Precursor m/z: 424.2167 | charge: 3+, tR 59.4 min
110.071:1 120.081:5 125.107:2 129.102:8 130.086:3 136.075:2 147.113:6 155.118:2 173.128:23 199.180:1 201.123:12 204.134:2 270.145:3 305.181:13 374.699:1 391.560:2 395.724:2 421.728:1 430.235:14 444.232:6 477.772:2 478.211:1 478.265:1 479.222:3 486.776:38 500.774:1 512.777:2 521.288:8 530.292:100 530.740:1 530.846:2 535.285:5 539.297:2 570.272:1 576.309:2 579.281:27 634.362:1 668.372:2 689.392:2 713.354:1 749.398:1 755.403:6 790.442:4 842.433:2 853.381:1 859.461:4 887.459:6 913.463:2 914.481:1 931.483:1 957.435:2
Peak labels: 147.113 y1, 204.134 y2, 305.181 y3, 576.309 y5, 689.392 y6, 790.442 y7, 395.724 y7 2+, 957.435 y8, 479.222 y8 2+, 579.281 y10 2+, 201.123 b2, 129.102 y1-H2O, 130.086 y1-NH3, 859.461 y8-H3PO4, 430.235 y8-H3PO4 2+, 486.776 y9-H3PO4 2+, 530.292 y10-H3PO4 2+, 570.272 y10-H2O 2+, 173.128 a2, 391.560 parent-H3PO4 3+
Candidate: LSLS[Phospho]TLRDTGK
Confidence: high
Elemental formula: C50H92N15O21P; Theoretical neutral mass: 1269.6330 Da; Share of listed intensity explained: 78%; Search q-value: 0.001; Measured neutral mass: 1269.628 Da; Order not fixed by the main ion series: R7-D8

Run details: Sample origin: Pseudomonas aeruginosa PAO1. Recorded for this sample: strain: PAO1; genotype: overexpression of pfkA-pfkB-pfpC (KKP) from pHERD20T; treatment: L-arabinose induction; medium: LB with ampicillin. The enzyme used for digestion was trypsin. Fragment spectra were generated by HCD and measured on Q Exactive HF.